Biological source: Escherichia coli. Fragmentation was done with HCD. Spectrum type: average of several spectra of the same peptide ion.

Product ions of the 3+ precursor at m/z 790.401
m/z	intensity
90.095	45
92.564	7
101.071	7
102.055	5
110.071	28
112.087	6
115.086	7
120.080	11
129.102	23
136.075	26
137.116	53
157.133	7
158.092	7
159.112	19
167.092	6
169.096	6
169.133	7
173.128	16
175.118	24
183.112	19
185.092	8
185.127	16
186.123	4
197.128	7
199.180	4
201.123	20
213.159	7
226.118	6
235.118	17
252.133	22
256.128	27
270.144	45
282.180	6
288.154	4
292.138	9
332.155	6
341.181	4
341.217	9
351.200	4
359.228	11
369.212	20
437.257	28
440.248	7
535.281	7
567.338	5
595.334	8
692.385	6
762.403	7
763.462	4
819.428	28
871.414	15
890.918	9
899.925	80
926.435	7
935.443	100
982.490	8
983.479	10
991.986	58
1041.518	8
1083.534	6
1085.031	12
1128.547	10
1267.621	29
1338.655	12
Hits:
1. ISSVLAGGSCRAPSTYGGGLSVSSR: 0.99
Mods: none
What each peak is: y20++ 935.443; y19++ 899.925; y21++ 991.986; b3-H2O 270.144; y13 1267.621; y9 819.428; internal APS 256.128; Imm-Y 136.075; y1 175.118; b4-H2O 369.212; b2 201.123; b2-H2O 183.112; internal LA 185.127; a2 173.128; y18++ 871.414; y14 1338.655; y23++ 1085.031; y24++ 1128.547; y21-NH3++ 983.479; internal VLAG 341.217; y19-H2O++ 890.918; y22++ 1041.518; y10 982.490; internal PS 185.092; y5 535.281; y8 762.403; y20-H2O++ 926.435; y1-NH3 158.092; internal VL 213.159; internal LA-CO 157.133; y11 1083.534; internal AP 169.096; y3-NH3 332.155; Imm-R-NH3 112.087; b3 288.154